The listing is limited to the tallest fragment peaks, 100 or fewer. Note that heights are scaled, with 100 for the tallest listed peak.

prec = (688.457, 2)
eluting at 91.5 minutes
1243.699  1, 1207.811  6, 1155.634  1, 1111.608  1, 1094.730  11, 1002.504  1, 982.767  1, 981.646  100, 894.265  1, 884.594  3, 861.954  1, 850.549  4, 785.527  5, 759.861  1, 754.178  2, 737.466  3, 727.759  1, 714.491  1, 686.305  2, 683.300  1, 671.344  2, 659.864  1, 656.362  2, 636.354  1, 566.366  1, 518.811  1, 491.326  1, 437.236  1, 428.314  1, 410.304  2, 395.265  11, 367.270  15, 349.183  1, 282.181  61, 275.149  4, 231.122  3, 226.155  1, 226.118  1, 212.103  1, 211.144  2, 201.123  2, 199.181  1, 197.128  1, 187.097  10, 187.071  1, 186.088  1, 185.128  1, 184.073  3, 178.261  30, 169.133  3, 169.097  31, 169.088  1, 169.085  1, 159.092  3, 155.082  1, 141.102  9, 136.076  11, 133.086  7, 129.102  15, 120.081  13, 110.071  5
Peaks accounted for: y6 (714.491), y7 (785.527), y8 (884.594), y9 (981.646), y9++ (491.326), y10 (1094.730), y11 (1207.811), b2 (169.097), b3 (282.181), b4 (395.265), b11++ (566.366), a2 (141.102), a4 (367.270), int(PV-CO) (169.133), int(AL) (185.128), int(PV) (197.128), int(LP) (211.144)
Assignment: PALLPVASRLLLL [very high]
Chemical formula: C66H118N16O15 | Share of listed intensity explained: 63% | Protein: Protein CutA (CUTA, O60888) | Residues: 25-37 | Measured neutral mass: 1374.899 Da

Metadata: Organism: Homo sapiens. Keep in mind that nobody digested this sample with a protease before measuring it. The instrument in this experiment was Orbitrap Fusion Lumos; ions were fragmented by HCD.